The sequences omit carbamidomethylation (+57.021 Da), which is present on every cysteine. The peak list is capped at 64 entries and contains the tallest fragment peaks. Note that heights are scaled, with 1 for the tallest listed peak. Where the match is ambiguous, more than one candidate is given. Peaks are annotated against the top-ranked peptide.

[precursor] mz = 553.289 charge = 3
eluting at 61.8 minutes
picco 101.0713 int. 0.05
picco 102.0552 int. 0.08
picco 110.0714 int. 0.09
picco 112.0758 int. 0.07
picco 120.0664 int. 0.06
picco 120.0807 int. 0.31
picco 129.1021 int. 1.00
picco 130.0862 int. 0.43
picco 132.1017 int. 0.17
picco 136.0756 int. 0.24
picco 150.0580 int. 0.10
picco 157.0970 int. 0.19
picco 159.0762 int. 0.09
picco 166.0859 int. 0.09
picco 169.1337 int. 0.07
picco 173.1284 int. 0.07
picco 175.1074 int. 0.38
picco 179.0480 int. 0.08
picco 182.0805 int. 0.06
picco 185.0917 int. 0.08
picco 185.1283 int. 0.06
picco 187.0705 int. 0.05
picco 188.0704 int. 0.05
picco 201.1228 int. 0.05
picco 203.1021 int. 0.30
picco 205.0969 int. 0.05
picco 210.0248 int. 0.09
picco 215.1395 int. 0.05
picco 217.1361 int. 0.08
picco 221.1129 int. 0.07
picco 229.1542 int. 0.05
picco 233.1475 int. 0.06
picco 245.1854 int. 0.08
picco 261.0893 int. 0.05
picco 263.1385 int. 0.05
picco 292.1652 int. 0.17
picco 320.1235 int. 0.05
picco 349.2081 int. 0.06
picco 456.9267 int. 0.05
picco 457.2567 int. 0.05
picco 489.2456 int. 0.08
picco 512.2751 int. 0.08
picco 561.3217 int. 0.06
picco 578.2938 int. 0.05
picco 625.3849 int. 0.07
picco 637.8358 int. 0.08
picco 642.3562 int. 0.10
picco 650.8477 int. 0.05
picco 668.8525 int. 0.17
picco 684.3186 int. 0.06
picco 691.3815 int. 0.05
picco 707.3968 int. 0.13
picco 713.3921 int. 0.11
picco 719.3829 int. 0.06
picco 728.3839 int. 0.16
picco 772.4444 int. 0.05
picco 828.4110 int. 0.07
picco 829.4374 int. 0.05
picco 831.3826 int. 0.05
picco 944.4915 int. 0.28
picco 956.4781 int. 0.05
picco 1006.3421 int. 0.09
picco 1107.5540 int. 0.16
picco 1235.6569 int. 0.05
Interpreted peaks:
101.0713	imm Q
102.0552	y1-18
120.0664	y1
120.0807	imm F
136.0756	imm Y
175.1074	y3(2+)
185.0917	b2-18
203.1021	b2
221.1129	y2
320.1235	int(FGD)
349.2081	y3
512.2751	y4
684.3186	y6
719.3829	b13(2+)
728.3839	y13(2+)
831.3826	y7
Candidate peptides:
1. TTGAVRQIFGDYKTT 0.99
PTMs: none | Matched intensity: 28% | Observed mass: 1656.845 Da

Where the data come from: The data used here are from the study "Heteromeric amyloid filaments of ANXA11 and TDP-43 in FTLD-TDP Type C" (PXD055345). The sample was prepared from Homo sapiens. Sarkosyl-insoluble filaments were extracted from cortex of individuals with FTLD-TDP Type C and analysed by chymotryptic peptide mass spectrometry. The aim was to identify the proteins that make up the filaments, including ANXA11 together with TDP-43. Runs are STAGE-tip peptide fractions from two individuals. The sample: material: prefrontal cortex, sarkosyl-insoluble filament extract; clinical group: FTLD-TDP type C; extract: sarkosyl-insoluble, chymotrypsin digest; fraction: 1. Digested with chymotrypsin. Fragment spectra were generated by HCD and measured on Q Exactive Plus.